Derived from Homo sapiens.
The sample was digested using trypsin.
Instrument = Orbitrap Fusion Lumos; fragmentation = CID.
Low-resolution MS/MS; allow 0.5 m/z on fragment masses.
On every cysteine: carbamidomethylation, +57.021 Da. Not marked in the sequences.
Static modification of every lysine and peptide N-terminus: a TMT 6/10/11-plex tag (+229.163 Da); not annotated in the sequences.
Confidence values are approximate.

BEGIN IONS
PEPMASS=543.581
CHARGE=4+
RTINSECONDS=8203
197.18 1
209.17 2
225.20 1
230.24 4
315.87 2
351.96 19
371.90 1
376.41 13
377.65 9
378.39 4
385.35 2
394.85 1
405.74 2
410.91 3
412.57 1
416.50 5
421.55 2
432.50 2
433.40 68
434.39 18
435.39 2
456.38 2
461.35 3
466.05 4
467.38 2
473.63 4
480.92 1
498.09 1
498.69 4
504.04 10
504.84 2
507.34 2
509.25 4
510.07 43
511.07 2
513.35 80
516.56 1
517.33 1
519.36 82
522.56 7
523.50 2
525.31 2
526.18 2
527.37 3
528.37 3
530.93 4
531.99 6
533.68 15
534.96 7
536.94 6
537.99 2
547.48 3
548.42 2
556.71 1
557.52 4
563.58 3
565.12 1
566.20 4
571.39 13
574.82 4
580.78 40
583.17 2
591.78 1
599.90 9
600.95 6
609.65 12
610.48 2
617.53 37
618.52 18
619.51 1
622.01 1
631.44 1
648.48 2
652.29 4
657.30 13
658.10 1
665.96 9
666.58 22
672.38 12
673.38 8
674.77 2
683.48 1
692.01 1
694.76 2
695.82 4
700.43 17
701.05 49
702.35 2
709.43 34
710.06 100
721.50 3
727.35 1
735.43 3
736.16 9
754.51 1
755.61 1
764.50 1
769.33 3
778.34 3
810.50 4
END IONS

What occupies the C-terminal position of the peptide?
K, that is, lysine.

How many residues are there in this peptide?
14 residues in total.

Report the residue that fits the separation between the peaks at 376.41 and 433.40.
The match is glycine (G): gap 56.99, residue mass 57.02.

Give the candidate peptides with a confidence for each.
1) KDEVISSLSHAIGK - 0.99

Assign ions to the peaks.
519.36  b10^3
433.40  y2
580.78  b12^3
617.53  y4
709.43  b9^2
351.96  b2^2
434.39  y2 iso1
618.52  y4 iso1
700.43  b9-H2O^2
376.41  y1
609.65  b7^2
665.96  b8^2

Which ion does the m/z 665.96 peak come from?
The signal at m/z 665.96 is annotated b8^2: the first 8 residues (KDEVISSL), charge 2+.

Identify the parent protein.
Centrosomal protein POC5 (POC5, Q8NA72), residues 228 to 241.

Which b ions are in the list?
b2, b7, b8, b9, b10 and b12.